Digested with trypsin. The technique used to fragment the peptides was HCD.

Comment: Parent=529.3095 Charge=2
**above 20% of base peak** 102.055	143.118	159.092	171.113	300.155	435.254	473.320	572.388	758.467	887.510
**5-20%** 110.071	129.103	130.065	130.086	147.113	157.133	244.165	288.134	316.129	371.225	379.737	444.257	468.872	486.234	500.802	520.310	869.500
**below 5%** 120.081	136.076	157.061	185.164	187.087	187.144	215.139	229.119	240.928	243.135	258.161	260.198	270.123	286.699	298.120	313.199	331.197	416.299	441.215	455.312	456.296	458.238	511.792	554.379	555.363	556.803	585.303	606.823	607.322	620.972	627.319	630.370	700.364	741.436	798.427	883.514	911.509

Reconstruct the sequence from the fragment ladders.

The precursor at m/z 529.3095, charge 2+, has a neutral mass of 1056.604 Da.

Series: y; read from: C-terminus; start: water plus a proton (19.018):
y1 147.113: +128.095 = K
y2 260.198: +113.085 = L/I
y3 416.299: +156.101 = R
y4 473.320: +57.021 = G
y5 572.388: +99.068 = V
y6 758.467: +186.079 = W
y7 887.510: +129.043 = E
Subtract the last y ion from the whole peptide (MH+): 170.10 = possibly A + V, or G + L/I

b ladder, read from the N-terminal end, beginning with a proton (1.007):
b2 171.113: +170.106 = possibly A + V, or G + L/I
b3 300.155: +129.042 = E
b4 486.234: +186.079 = W
b5 585.303: +99.069 = V
b7 798.427: +213.124 = possibly G + R, or N + V
b8 911.509: +113.082 = L/I
What remains between the final b ion and the whole peptide (MH+, less water)? 128.09 = K

The steps fix <170.106>EWVGRLK, where a mass stands for residues that they leave open. Leu and Ile weigh the same, so both are written L.

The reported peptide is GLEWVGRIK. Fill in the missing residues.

170.106 = GL (calculated 170.106)
Peptide mass: 1056.608 Da (calculated).

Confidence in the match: confident
Peak labels: 143.118 [a2+] | 758.467 [y6+] | 572.388 [y5+] | 171.113 [b2+] | 473.320 [y4+] | 887.510 [y7+] | 159.092 [imm(W)] | 300.155 [b3+] | 435.254 [y7-H2O++] | 102.055 [imm(E)] | 444.257 [y7++] | 147.113 [y1+] | 379.737 [y6++] | 869.500 [y7-H2O+] | 371.225 [y6-NH3++] | 288.134 [internal EW-CO] | 130.086 [y1-NH3+] | 486.234 [b4+] | 316.129 [internal EW] | 129.103 [y1-H2O+] | 500.802 [y8++] | 520.310 [precursor-H2O++] | 458.238 [a4+] | 215.139 [internal LE-CO] | 741.436 [y6-NH3+] | 555.363 [y5-NH3+] | 243.135 [internal LE] | 286.699 [y5++] | 260.198 [y2+] | 416.299 [y3+] | 585.303 [b5+] | 911.509 [b8+] | 798.427 [b7+] | 456.296 [y4-NH3+] | 313.199 [internal VGR] | 298.120 [internal EW-H2O] | 883.514 [a8+] | 455.312 [y4-H2O+]